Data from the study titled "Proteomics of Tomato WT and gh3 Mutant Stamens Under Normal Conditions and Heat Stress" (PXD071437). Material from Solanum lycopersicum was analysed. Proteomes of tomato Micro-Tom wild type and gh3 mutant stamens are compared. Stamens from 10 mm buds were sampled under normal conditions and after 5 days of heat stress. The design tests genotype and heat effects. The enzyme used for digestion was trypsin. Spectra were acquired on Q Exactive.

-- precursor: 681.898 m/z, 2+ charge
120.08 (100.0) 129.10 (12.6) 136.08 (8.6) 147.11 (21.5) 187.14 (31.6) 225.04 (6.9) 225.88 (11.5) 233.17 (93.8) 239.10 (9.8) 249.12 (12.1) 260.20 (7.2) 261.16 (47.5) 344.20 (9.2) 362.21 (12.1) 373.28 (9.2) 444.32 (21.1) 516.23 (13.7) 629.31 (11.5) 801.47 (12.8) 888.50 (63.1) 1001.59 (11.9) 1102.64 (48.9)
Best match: LFTLSDEIALLK (0.99)
Modifications: none; Chemical formula: C64H107N13O19; Calculated monoisotopic mass: 1361.7806 Da; Cleavages seen: 8 of 11; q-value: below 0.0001; Protein match: Glabrous enhancer-binding protein-like DBD domain-containing protein (A0A3Q7IZ76); Protein positions: 45-56; Taxon: Solanum lycopersicum
Ions assigned: {"120.08": "immonium F", "233.17": "a2", "888.50": "y8", "1102.64": "y10", "261.16": "b2", "147.11": "y1", "444.32": "y4", "801.47": "y7", "129.10": "y1-H2O", "362.21": "b3", "249.12": "internal FT", "1001.59": "y9", "373.28": "y3", "344.20": "b3-H2O", "260.20": "y2"}